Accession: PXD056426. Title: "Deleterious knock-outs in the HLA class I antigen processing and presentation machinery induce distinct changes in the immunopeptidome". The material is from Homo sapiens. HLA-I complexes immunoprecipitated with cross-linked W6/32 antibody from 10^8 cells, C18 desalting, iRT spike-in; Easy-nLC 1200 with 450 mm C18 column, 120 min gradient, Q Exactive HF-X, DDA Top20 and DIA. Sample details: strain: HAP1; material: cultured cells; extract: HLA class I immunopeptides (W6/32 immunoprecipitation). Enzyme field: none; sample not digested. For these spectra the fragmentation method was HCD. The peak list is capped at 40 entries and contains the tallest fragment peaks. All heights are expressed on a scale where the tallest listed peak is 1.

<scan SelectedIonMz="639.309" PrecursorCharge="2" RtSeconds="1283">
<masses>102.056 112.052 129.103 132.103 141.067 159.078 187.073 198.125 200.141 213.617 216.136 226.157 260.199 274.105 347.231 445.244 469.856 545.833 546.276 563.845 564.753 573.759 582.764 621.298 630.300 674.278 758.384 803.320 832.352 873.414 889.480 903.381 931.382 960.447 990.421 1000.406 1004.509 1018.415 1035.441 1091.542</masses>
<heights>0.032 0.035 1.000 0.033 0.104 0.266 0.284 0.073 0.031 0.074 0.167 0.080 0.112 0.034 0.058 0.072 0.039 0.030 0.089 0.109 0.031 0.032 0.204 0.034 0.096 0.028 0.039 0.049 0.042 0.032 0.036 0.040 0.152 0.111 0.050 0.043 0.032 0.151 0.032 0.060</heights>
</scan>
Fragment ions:
  132.10 y1
  260.20 y2
  347.23 y3
  889.48 y7
  445.24 y7(2+)
  1004.51 y8
  1091.54 y9
  546.28 y9(2+)
  187.07 b2
  274.11 b3
  674.28 b6
  803.32 b7
  931.38 b8
  1018.42 b9
  573.76 b10(2+)
  1000.41 b9-18
  564.75 b10-18(2+)
  159.08 a2
  903.38 a8
  990.42 a9
  630.30 p-18(2+)
  198.13 int. SK-18
  216.14 int. SK
  102.06 imm. E
Peptide candidates:
1. GESDEREQSKL, 0.99
Mods: none | Calculated monoisotopic mass: 1276.5895 Da | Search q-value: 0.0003 | Precursor neutral mass: 1276.603 Da